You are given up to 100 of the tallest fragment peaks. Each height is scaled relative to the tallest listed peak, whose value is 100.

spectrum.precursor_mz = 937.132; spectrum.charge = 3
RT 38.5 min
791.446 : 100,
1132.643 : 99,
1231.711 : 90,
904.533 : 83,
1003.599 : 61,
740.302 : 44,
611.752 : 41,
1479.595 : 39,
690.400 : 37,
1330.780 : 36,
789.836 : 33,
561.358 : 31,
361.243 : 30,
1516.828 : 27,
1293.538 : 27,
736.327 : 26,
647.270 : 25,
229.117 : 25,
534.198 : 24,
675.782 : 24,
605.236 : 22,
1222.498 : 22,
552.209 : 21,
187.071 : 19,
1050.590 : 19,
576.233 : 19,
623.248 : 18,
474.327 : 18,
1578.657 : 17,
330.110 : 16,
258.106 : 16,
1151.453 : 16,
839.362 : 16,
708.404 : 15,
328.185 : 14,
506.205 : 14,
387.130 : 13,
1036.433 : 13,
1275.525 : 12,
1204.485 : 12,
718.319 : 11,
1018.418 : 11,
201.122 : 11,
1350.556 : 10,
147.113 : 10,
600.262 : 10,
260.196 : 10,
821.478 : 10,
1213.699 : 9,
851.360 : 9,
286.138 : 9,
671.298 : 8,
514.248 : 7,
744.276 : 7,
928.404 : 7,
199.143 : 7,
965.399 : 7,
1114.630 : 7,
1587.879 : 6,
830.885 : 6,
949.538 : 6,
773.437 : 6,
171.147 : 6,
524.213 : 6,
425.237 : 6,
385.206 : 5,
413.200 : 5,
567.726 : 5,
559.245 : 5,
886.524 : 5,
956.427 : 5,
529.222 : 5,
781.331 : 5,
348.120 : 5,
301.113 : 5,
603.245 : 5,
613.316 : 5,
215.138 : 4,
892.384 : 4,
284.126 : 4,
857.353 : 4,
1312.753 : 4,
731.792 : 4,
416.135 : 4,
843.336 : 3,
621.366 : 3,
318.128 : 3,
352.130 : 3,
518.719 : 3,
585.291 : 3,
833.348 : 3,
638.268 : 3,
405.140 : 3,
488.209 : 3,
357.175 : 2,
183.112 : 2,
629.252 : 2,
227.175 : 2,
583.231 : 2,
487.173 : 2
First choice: EAM(ox)GFALDNADAAGEVVEVLTESLTLK, 0.99
Modifications: oxidation on M3; Elemental formula: C121H197N29O45S; Share of listed intensity explained: 75%; Measured neutral mass: 2808.374 Da
Fragment annotation: y7 791.446 | y10 1132.643 | y11 1231.711 | y8 904.533 | y9 1003.599 | b15 1479.595 | y6 690.400 | y12 1330.780 | y5 561.358 | y3 361.243 | y14 1516.828 | b13 1293.538 | b7 736.327 | int LD 229.117 | b5-H2O 534.198 | b6-H2O 605.236 | b12 1222.498 | b5 552.209 | int AD 187.071 | b6 623.248 | y4 474.327 | b16 1578.657 | b3-H2O 330.110 | int ADA 258.106 | b11 1151.453 | int EVV 328.185 | b4-H2O 387.130 | b10 1036.433 | b13-H2O 1275.525 | b12-H2O 1204.485 | b7-H2O 718.319 | b10-H2O 1018.418 | int SL 201.122 | b14 1350.556 | y1 147.113 | y2 260.196 | y11-H2O 1213.699 | b8 851.360 | int GEV 286.138 | int VV 199.143 | b9 965.399 | y10-H2O 1114.630 | y15 1587.879 | y7-H2O 773.437 | int VV-CO 171.147 | a5 524.213 | int GEVV 385.206 | b6-CH4SO 559.245 | y8-H2O 886.524 | b3 348.120 | int DNA 301.113 | int LT 215.138 | y12-H2O 1312.753 | int TES 318.128 | int M(ox)GF 352.130 | b8-H2O 833.348 | b4 405.140 | b5-CH4SO 488.209 | int AGEV 357.175 | int SL-H2O 183.112

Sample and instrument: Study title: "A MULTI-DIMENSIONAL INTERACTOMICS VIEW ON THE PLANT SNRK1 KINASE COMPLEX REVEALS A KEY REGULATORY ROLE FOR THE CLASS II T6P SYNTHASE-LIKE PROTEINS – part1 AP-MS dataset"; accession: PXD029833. The specimen is from Arabidopsis thaliana. Digestion: trypsin.